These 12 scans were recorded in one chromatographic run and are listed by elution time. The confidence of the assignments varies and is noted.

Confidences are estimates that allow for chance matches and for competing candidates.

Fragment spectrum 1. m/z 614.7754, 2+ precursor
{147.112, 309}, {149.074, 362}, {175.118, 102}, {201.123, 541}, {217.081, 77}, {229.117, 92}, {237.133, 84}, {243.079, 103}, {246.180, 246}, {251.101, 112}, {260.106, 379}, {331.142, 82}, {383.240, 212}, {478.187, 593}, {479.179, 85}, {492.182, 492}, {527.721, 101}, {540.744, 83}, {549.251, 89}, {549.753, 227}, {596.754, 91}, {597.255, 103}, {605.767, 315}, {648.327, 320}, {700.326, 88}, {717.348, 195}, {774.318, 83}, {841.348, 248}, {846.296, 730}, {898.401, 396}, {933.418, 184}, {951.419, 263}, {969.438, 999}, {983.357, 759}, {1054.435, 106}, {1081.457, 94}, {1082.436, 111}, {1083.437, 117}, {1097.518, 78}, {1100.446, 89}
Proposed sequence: MQASYQDHVK + a sodium ion in place of a proton (+21.982 Da) (site open)
Estimated confidence: good
Protein match: Ribosome-binding protein 1 (Rrbp1, F1M853); Location: 812-821; Organism: Rattus norvegicus
Fragment ions: y1 = 147.112; y2 = 246.180; y3 = 383.240; y7 = 898.401; y8 = 969.438; y9^2 = 549.251; b2 = 260.106; b3 = 331.142; b7 = 846.296; b8 = 983.357; b8^2 = 492.182; b9 = 1082.436; y8-H2O = 951.419; y9-NH3^2 = 540.744; b2-NH3 = 243.079; a9 = 1054.435; precursor-H2O^2 = 605.767; int. HV = 237.133; int. SY = 251.101; b9 13C = 1083.437

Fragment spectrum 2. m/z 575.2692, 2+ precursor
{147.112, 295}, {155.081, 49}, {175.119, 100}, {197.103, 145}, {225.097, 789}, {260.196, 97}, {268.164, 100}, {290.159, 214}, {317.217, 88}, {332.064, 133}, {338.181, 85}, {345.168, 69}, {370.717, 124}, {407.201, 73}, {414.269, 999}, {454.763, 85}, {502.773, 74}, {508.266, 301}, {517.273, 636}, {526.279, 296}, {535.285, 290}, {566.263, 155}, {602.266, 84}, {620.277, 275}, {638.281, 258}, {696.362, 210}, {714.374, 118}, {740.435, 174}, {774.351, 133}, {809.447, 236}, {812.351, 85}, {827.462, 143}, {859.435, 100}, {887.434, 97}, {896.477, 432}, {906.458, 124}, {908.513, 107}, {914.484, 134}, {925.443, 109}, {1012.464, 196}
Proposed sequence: HSLSGSS[Phospho]PGIK
Estimated confidence: fair
Alternative assignments: HSLS[Phospho]GSSPGIK - speculative; HSLSGS[Phospho]SPGIK - speculative
Protein match: Serine/arginine repetitive matrix 2 (Srrm2, A0A8I6A2Y2); Location: 1416-1426; Organism: Rattus norvegicus
Fragment ions (first sequence): y1 = 147.112; y2 = 260.196; y3 = 317.217; y4 = 414.269; y8 = 812.351; y9 = 925.443; y10 = 1012.464; b2 = 225.097; b3 = 338.181; y8-H3PO4 = 714.374; y9-H3PO4 = 827.462; y10-H3PO4 = 914.484; b4-H2O = 407.201; b7-H3PO4 = 638.281; a2 = 197.103; precursor-H3PO4^2 = 526.279; precursor-H2O^2 = 566.263; int. PG = 155.081; int. PGI = 268.164

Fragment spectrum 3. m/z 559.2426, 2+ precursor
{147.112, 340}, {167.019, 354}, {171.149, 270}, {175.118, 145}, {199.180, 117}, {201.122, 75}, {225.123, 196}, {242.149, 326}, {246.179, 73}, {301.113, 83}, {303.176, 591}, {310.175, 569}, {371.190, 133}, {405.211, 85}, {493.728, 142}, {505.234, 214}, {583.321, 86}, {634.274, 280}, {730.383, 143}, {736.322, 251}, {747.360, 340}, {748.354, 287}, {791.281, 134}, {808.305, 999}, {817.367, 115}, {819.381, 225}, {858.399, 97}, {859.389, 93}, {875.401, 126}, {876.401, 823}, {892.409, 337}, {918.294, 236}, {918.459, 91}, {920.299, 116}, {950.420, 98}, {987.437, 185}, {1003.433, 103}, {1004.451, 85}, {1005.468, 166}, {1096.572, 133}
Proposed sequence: NGELEQDYK with a sodium ion in place of a proton (+21.982 Da); the site is not settled
Estimated confidence: good
Fragment ions: y1 = 147.112; y2 = 310.175; y6 = 817.367; y8 = 1003.433; b3 = 301.113; b7 = 808.305; b7-NH3 = 791.281

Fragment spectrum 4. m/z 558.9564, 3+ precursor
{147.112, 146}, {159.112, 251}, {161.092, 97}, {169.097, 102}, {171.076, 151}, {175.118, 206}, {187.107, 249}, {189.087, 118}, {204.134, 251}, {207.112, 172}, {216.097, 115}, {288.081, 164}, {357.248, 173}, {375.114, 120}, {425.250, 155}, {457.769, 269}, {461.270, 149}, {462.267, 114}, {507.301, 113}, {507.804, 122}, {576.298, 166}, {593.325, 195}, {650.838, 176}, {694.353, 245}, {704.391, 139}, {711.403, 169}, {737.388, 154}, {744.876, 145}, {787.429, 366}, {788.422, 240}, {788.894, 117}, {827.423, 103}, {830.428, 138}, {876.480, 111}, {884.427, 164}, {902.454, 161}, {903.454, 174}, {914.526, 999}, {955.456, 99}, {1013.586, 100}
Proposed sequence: VSTSN[Deamidated]GDVPLKDGTVGK
Estimated confidence: firm
Mass error: +0.1 ppm; Matched intensity: 60%; Protein match: Senataxin (Setx, A0A8I5ZYQ6); Location: 753-769; Organism: Rattus norvegicus; Stretches of unproven order: V1-S2, G6-D7, P9-L10, G13-V15
Fragment ions: y1 = 147.112; y2 = 204.134; y5 = 461.270; y6 = 576.298; y7 = 704.391; y9 = 914.526; y9^2 = 457.769; y10 = 1013.586; y10^2 = 507.301; y12^2 = 593.325; y13^2 = 650.838; y14^2 = 694.353; y15^2 = 744.876; b2 = 187.107; b2-H2O = 169.097; a2 = 159.112; int. ST-CO = 161.092; int. ST-H2O = 171.076; int. ST = 189.087; int. N[Deamidated]GD = 288.081; int. SN[Deamidated]GD = 375.114; y10^2 13C = 507.804

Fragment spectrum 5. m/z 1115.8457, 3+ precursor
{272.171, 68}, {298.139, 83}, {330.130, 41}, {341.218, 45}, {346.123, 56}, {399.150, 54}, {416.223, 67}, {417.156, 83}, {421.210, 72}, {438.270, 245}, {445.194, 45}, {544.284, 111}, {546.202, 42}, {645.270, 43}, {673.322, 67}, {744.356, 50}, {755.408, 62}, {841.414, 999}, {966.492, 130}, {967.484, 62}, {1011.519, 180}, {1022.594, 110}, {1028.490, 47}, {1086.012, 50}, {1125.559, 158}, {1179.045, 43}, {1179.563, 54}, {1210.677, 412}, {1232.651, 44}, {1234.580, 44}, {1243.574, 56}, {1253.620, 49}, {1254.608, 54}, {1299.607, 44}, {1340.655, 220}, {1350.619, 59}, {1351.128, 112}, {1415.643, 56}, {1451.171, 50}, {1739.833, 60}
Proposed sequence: VSEEAESQQ[Deamidated]WDTSKGDQVSQNGLPAEQGSPR
Estimated confidence: fair
Alternative assignments: VSEEAESQ[Deamidated]QWDTSKGDQVSQNGLPAEQGSPR - speculative; VSEEAESQQWDTSKGDQVSQNGLPAEQGSPR with an M+1 precursor - speculative
Fragment ions (first sequence): y2 = 272.171; y4 = 416.223; y5 = 544.284; y6 = 673.322; y7 = 744.356; y8 = 841.414; y8^2 = 421.210; y10 = 1011.519; y11 = 1125.559; y12 = 1253.620; y13 = 1340.655; y17 = 1739.833; y20^2 = 1028.490; y21^2 = 1086.012; y22^2 = 1179.045; y23^2 = 1243.574; y25^2 = 1351.128; y26^2 = 1415.643; y27^2 = 1451.171; b4 = 445.194; b6 = 645.270; y23-H2O^2 = 1234.580; b3-H2O = 298.139; int. EEA = 330.130; int. SEE = 346.123

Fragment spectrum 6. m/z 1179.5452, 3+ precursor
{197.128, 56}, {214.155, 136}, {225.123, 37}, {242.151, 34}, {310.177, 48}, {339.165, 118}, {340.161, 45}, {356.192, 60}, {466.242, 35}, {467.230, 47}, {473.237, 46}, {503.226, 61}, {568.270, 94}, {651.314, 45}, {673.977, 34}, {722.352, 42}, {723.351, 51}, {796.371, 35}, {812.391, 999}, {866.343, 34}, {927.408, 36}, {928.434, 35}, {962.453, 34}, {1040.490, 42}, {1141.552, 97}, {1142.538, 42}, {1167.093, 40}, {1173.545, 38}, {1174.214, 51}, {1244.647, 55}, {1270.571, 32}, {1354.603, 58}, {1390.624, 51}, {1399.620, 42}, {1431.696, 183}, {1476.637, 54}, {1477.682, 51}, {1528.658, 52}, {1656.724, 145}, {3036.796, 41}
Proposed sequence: QLNQTTAAAATNHTADNGVGAEEETLDPNQYYK with an M+1 precursor
Estimated confidence: fair
Alternative assignments: QLNQTTAAAATNHTADN[Deamidated]GVGAEEETLDPNQYYK - speculative
Fragment ions (first sequence): y2 = 310.177; y3 = 473.237; y6 = 812.391; y7 = 927.408; y8 = 1040.490; y9 = 1141.552; y10 = 1270.571; y11 = 1399.620; y12 = 1528.658; y14 = 1656.724; y25^2 = 1354.603; b2 = 242.151; b3 = 356.192; b2-NH3 = 225.123; b3-NH3 = 339.165; b4-H2O = 466.242; b4-NH3 = 467.230; b5-NH3 = 568.270; b15-NH3 = 1477.682; b16-H2O^2 = 796.371; a2 = 214.155; precursor-NH3^3 = 1173.545; int. PNQ = 340.161

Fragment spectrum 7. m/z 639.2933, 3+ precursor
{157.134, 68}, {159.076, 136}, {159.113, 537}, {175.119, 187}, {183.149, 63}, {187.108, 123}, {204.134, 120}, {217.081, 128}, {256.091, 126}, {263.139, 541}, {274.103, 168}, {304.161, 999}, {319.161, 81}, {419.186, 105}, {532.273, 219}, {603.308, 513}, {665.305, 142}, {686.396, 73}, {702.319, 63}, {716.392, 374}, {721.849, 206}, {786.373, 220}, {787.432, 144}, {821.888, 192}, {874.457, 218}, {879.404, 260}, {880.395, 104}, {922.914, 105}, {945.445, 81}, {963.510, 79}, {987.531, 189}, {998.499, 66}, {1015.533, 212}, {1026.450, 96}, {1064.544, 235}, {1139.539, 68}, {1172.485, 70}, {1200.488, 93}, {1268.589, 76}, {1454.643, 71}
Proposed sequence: no confident match

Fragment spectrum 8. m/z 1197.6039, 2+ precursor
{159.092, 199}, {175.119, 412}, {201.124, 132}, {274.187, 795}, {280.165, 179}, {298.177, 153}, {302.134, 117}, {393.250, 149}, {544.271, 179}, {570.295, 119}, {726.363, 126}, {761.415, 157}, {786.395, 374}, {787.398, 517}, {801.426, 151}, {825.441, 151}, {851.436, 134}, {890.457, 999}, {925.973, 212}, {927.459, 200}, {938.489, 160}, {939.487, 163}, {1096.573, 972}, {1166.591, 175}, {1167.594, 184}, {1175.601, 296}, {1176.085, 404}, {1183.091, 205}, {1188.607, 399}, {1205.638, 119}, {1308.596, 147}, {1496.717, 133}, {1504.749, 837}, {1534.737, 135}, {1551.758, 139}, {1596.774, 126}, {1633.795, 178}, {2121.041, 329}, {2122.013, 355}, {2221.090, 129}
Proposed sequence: SDVLETVVLINPSDEAVSTEVR + a sodium ion in place of a proton (+21.982 Da) (site open)
Estimated confidence: tentative
Fragment ions: y1 = 175.119; y2 = 274.187; y7 = 761.415; y8 = 890.457; y14 = 1551.758; y17^2 = 925.973; y20^2 = 1096.573; b3 = 302.134; b14 = 1504.749; b15 = 1633.795; y14-NH3 = 1534.737; b7-H2O = 726.363; b8-H2O = 825.441; precursor-H2O^2 = 1188.607; int. TV = 201.124

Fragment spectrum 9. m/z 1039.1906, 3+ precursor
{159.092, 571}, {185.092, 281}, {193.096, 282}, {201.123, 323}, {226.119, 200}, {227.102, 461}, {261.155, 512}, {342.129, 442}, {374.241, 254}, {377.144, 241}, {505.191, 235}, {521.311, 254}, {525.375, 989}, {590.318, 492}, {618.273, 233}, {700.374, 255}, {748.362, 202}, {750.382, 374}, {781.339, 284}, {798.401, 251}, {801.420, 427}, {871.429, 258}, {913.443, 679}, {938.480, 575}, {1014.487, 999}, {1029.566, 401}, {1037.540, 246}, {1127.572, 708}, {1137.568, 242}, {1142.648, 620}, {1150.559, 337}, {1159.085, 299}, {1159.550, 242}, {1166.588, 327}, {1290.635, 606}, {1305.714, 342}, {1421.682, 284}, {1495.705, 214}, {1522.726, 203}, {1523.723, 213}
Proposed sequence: KLLGLPEDYLYGQTTMYLTYNDFINK with an M+2 precursor
Estimated confidence: firm
Matched intensity: 59%; Protein match: DNA topoisomerase 2-alpha (Top2a, P41516); Location: 674-699; Organism: Rattus norvegicus; Stretches of unproven order: K1-L5, P6-Y9, G12-T14, N21-D22, N25-K26
Fragment ions: y2 = 261.155; y3 = 374.241; y4 = 521.311; y6 = 750.382; y7 = 913.443; y8 = 1014.487; y9 = 1127.572; y10 = 1290.635; y11 = 1421.682; y12 = 1522.726; b5 = 525.375; b9 = 1029.566; b10 = 1142.648; b11 = 1305.714; int. PE = 227.102; int. PED = 342.129; int. NDF = 377.144; int. PEDY = 505.191; int. PEDYLY = 781.339; y12 13C = 1523.723

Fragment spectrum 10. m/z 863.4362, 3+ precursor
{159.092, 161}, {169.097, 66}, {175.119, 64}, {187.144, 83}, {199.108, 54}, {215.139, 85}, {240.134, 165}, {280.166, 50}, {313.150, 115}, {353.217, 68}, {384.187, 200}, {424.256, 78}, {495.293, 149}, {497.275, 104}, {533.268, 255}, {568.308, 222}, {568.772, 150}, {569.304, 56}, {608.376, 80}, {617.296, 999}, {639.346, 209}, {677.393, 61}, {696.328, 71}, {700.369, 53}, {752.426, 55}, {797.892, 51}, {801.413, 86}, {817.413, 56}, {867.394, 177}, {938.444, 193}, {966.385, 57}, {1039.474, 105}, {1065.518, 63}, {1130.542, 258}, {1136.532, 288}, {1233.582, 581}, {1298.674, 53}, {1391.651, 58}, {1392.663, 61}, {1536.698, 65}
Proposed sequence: [Carbamyl]-TPAALAALSLTGSGTPPTAGNYPSSSR
Estimated confidence: fair
Fragment ions: y1 = 175.119; y5 = 533.268; y6 = 696.328; y8 = 867.394; y10 = 1039.474; y11 = 1136.532; y11^2 = 568.772; y12 = 1233.582; y12^2 = 617.296; y14 = 1391.651; b3 = 313.150; b4 = 384.187; b5 = 497.275; b6 = 568.308; b7 = 639.346; b8 = 752.426; int. PA = 169.097; int. LT-CO = 187.144; int. TP = 199.108; int. LT = 215.139; int. PAA = 240.134; int. PAAL = 353.217; int. PAALA = 424.256; int. PAALAA = 495.293; y14 13C = 1392.663

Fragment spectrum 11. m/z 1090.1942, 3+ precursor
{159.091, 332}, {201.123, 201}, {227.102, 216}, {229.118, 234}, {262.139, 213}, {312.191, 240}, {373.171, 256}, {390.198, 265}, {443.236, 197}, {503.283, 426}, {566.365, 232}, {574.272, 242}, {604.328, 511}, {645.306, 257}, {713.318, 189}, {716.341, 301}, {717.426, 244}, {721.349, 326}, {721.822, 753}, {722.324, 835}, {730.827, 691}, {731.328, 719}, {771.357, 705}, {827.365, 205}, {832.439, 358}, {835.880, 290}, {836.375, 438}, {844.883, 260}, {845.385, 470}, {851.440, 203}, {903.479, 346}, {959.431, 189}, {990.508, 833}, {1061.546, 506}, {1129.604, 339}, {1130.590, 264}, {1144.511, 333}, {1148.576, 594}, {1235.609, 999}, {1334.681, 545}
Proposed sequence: TPLMMAAENGQTNTVEMLVSSASADLTLQDK with an M+2 precursor
Estimated confidence: firm
Matched intensity: 54%; Stretches of unproven order: T1-L3, G10-Q11, T12-L18, D25-L26, D30-K31
Fragment ions: y2 = 262.139; y3 = 390.198; y4 = 503.283; y5 = 604.328; y7 = 832.439; y8 = 903.479; y9 = 990.508; y10 = 1061.546; y11 = 1148.576; y12 = 1235.609; y13 = 1334.681; b3 = 312.191; b4 = 443.236; b5 = 574.272; b6 = 645.306; b7 = 716.341; b8 = 845.385; b9 = 959.431; b11 = 1144.511; y3-NH3 = 373.171; int. TV = 201.123; int. VE = 229.118

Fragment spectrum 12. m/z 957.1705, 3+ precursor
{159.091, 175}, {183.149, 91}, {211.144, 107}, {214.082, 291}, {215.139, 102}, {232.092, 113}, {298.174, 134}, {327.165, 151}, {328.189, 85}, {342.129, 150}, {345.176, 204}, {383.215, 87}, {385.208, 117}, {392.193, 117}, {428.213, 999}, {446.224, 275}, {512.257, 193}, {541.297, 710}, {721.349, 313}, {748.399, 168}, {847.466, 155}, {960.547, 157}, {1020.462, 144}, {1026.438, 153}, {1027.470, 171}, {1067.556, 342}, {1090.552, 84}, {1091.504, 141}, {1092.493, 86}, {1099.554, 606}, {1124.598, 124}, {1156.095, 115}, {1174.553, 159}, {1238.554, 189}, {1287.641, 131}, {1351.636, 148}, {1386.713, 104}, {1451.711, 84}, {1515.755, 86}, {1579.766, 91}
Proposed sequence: [Carbamyl]-STLTLIPLLGTHEVIFAFVM[Oxidation]DEHAR
Estimated confidence: good
Mass error: +1.8 ppm; Matched intensity: 68%; Stretches of unproven order: S1-T2, P7-H12, E13-V14, F16-A17, F18-D21, H23-R25
Fragment ions: y3 = 383.215; y4 = 512.257; y8 = 1020.462; y10 = 1238.554; y11 = 1351.636; y13 = 1579.766; y19^2 = 1099.554; y20^2 = 1156.095; b2 = 232.092; b3 = 345.176; b4 = 446.224; y11-CH4SO = 1287.641; y12-CH4SO = 1386.713; y13-CH4SO = 1515.755; y19-CH4SO^2 = 1067.556; y19-H2O^2 = 1090.552; b2-H2O = 214.082; b3-H2O = 327.165; b4-H2O = 428.213; b5-H2O = 541.297; int. IP-CO = 183.149; int. IP = 211.144; int. TL = 215.139

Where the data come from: Sample source (organism): Rattus norvegicus. The sample: material: beta cell line (insulinoma cells); extract: anti-FLAG co-immunoprecipitate, on-bead tryptic digest. Protease used: trypsin. The instrument was Q Exactive, and the fragmentation method was HCD.